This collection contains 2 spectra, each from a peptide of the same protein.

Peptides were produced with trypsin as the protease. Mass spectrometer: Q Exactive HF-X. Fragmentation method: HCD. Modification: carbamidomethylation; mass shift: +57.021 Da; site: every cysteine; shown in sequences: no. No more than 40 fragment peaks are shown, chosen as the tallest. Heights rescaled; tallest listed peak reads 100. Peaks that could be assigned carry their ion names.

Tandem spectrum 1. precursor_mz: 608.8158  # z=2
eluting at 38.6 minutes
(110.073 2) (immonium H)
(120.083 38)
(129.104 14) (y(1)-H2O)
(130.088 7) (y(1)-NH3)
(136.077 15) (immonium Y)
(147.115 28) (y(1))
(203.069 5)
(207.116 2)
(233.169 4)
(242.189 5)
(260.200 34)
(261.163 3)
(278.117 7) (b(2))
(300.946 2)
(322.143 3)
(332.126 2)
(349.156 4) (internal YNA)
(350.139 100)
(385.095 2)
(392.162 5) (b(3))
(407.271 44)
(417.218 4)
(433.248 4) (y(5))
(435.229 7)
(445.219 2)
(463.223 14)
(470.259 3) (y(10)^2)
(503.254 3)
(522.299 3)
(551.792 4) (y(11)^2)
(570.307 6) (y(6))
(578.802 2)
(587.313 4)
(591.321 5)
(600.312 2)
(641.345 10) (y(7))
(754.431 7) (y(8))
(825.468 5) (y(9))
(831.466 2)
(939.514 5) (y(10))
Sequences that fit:
1) (carb)-AYNAIAHGTGAK 85%
2) something unlisted 15%

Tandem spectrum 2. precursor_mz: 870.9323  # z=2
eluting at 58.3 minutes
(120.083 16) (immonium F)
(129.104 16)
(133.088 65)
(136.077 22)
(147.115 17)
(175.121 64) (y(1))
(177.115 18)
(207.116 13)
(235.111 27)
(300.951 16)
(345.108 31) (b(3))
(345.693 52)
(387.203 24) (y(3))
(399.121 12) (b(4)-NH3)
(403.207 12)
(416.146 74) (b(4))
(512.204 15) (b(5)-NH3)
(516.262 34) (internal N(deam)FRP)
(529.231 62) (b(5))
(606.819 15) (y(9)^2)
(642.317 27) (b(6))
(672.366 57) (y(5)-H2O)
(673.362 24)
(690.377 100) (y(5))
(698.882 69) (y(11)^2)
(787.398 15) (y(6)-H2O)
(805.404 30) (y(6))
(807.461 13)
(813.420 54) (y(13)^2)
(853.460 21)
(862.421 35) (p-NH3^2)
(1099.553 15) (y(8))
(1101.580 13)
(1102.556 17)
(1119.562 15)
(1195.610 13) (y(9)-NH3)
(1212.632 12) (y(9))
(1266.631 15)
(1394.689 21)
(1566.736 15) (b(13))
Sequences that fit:
1) DNDAIIFFN(deam)FRPDR 99%

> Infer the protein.
2,3-bisphosphoglycerate-independent phosphoglycerate mutase (gpmI, A0AAW9K1F3, Carnobacterium maltaromaticum).

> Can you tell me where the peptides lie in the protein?
AYNAIAHGTGAK (201-212), DNDAIIFFNFRPDR (250-263).

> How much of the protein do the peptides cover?
Sequence coverage: 26/509 residues, 5%.